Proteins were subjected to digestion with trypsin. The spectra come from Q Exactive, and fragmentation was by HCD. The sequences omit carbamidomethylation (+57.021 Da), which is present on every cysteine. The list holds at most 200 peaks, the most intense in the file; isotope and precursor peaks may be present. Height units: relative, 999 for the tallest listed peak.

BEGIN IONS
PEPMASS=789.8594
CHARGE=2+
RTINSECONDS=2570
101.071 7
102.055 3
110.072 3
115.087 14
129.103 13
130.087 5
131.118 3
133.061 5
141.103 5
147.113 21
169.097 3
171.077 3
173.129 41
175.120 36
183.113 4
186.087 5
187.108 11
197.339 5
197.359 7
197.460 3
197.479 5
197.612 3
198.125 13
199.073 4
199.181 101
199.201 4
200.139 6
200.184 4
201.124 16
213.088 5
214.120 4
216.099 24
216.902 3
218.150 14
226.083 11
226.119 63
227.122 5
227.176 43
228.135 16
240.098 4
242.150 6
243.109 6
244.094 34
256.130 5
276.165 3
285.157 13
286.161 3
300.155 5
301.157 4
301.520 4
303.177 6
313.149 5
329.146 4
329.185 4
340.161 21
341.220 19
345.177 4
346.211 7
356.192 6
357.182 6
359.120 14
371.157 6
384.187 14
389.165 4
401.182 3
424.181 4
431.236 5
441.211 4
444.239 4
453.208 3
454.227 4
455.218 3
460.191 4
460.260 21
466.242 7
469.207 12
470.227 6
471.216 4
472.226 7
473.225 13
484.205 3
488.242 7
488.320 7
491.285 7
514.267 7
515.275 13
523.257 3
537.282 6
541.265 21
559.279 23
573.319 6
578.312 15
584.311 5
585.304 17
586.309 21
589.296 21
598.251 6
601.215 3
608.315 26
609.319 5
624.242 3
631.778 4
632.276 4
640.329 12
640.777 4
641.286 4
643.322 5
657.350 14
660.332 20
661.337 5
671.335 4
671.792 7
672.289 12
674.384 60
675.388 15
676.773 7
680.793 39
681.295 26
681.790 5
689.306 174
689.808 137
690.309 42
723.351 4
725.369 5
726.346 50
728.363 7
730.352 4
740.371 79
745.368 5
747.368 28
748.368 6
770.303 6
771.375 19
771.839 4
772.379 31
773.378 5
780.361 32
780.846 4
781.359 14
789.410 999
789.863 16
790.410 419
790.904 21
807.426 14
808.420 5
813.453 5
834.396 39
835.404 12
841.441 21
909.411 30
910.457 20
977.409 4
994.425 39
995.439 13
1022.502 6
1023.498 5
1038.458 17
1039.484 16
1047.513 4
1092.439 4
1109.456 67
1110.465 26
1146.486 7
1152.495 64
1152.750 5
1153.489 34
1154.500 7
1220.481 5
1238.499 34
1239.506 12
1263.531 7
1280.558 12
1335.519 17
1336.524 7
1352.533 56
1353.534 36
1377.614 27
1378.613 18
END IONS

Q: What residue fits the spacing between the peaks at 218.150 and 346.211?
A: The two peaks differ by 128.061; this matches glutamine (Q), residue mass 128.059.

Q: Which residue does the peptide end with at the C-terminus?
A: K (lysine).

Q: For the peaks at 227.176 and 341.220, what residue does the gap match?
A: Here the gap is 114.044, a match for asparagine (N) with its residue mass of 114.043.

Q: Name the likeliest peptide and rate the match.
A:
* LINEDCSSAENQAK (prob. 99%)

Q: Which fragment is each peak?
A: 101.071 immonium Q | 102.055 immonium E | 129.103 y1-H2O | 130.087 y1-NH3 | 147.113 y1 | 199.181 a2 | 200.139 y2-H2O | 200.184 a2 M+1 | 201.124 y2-NH3 | 218.150 y2 | 227.176 b2 | 329.185 y3-NH3 | 341.220 b3 | 346.211 y3 | 359.120 internal NED | 589.296 y5 | 660.332 y6 | 661.337 y6 M+1 | 676.773 y12^2+ | 747.368 y7 | 748.368 y7 M+1 | 780.846 parent-H2O^2+ | 789.863 parent^2+ | 834.396 y8 | 835.404 y8 M+1 | 977.409 y9-NH3 | 994.425 y9 | 1109.456 y10 | 1110.465 y10 M+1 | 1220.481 y11-H2O | 1238.499 y11 | 1239.506 y11 M+1 | 1335.519 y12-NH3 | 1336.524 y12-NH3 M+1 | 1352.533 y12 | 1353.534 y12 M+1

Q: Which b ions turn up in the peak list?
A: b2 and b3.